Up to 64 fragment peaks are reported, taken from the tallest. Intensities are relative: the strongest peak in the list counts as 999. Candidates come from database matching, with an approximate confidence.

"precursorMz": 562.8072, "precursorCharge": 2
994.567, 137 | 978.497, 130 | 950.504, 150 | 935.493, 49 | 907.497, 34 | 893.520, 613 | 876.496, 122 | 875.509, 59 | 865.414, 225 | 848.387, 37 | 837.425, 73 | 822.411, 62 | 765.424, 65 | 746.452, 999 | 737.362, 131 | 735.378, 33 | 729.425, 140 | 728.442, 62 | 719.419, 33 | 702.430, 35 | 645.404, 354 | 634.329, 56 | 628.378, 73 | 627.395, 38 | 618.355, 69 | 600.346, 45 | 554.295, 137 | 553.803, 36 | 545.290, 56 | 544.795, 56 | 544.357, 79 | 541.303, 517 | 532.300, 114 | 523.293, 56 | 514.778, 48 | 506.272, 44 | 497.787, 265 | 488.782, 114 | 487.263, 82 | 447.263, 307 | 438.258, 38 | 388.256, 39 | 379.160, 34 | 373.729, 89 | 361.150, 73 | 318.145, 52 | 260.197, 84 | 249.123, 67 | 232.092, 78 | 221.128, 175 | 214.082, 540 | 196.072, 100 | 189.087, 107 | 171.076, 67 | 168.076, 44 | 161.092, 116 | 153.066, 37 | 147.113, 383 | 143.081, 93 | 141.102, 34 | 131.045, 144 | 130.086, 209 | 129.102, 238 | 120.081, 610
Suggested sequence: [Carbamyl]-STFTTRQIK (0.90)
Modifications: carbamylation on the N-terminus | Theoretical neutral mass: 1123.5986 Da | Error: +1.1 ppm | Neutral mass: 1123.600 Da | Residues the ladder does not order: none
Assignments:
- y1 +K, 147.113
- y2 +I, 260.197
- y3 +Q, 388.256
- y4 +R, 544.357
- y5 +T, 645.404
- y6 +T, 746.452
- y6^2+, 373.729
- y7 +F, 893.520
- y7^2+, 447.263
- y8 +T, 994.567
- y8^2+, 497.787
- b1 +[Carbamyl]-S, 131.045
- b2 +T, 232.092
- b3 +F, 379.160
- b6 +TTR, 737.362
- b7 +Q, 865.414
- b8 +I, 978.497
- y1-H2O, 129.102
- y1-NH3, 130.086
- y5-H2O, 627.395
- y5-NH3, 628.378
- y6-H2O, 728.442
- y6-NH3, 729.425
- y7-H2O, 875.509
- y7-NH3, 876.496
- y7-H2O^2+, 438.258
- y8-H2O^2+, 488.782
- b2-H2O, 214.082
- b3-H2O, 361.150
- b7-NH3, 848.387
- a7, 837.425
- a8, 950.504
- parent-H2O^2+, 553.803
- parent-NH3^2+, 554.295
- int TF-CO, 221.128
- int TF, 249.123
- int TTRQ, 487.263
- int FTTR, 506.272
- imm(F), 120.081

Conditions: The digest was prepared with trypsin. Peptides were fragmented with HCD and the spectra were recorded on Orbitrap Exploris 480.